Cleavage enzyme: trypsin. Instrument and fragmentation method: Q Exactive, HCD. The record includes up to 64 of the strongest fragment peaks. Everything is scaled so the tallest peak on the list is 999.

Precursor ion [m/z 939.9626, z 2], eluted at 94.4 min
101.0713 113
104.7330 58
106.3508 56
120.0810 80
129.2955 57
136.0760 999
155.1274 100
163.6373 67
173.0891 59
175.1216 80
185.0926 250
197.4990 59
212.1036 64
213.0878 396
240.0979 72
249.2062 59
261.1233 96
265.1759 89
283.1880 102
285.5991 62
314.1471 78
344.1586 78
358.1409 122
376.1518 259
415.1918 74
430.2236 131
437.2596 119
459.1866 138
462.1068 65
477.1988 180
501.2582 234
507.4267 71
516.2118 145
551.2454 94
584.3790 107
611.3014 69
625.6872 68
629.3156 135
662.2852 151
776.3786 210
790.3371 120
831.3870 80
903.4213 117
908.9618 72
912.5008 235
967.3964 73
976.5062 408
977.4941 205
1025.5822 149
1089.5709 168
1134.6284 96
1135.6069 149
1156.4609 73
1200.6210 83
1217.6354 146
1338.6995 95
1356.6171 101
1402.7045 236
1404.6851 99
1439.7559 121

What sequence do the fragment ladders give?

The precursor sits at m/z 939.9626 with charge 2+, so the neutral mass is 1877.911 Da.

Beginning at water plus a proton (19.018), read the y ions from the C-terminus:
y1 155.1274: +136.1096 = K(+8.01)
y2 283.1880: +128.0606 = Q
y3 430.2236: +147.0356 = M(+15.99)
y4 501.2582: +71.0346 = A
y5 629.3156: +128.0574 = Q
y6 776.3786: +147.0630 = F
y8 976.5062: +200.1276 = perhaps L/I + S, or T + V (order unknown)
y9 1089.5709: +113.0647 = L/I
y10 1217.6354: +128.0645 = Q
y12 1402.7045: +185.0691 = perhaps A + N, or G + Q (order unknown)
Subtracting the last y ion from MH+: 476.21 = residues not identified by this step

b series, N-terminal end first, starting from the mass of a proton (1.007):
b2 213.0878: +212.0805 = perhaps D + P (order unknown)
b3 376.1518: +163.0640 = Y
b4 477.1988: +101.0470 = T
b6 662.2852: +185.0864 = perhaps A + N, or G + Q (order unknown)
b7 790.3371: +128.0519 = Q
b8 903.4213: +113.0842 = L/I

Partial sequence: <212.0805>YT<185.0864>QL<200.1276>FQAM[+15.9949]QK[+8.0142]. L is written for L/I.

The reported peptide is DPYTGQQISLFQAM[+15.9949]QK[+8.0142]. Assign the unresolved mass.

Gap 212.0805 -> DP (212.080)
Gap 185.0864 -> GQ (185.080)
Gap 200.1276 -> SL (200.116)
The peptide's calculated mass is 1877.907 Da.

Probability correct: 99%
Annotation: y(1) at 155.1274, y(2) at 283.1880, y(3) at 430.2236, y(4) at 501.2582, y(5) at 629.3156, y(6) at 776.3786, y(8) at 976.5062, y(9) at 1089.5709, y(10) at 1217.6354, y(12) at 1402.7045, b(2) at 213.0878, b(3) at 376.1518, b(4) at 477.1988, b(6) at 662.2852, b(7) at 790.3371, b(8) at 903.4213, y(2)-H2O at 265.1759, y(4)-CH4SO at 437.2596, y(8)-CH4SO at 912.5008, y(9)-CH4SO at 1025.5822, y(10)-NH3 at 1200.6210, b(3)-H2O at 358.1409, b(4)-H2O at 459.1866, b(5)-H2O at 516.2118, a(2) at 185.0926, internal-PY at 261.1233, internal-GQQ at 314.1471, internal-TGQQ at 415.1918, Imm-Q at 101.0713, Imm-F at 120.0810, Imm-Y at 136.0760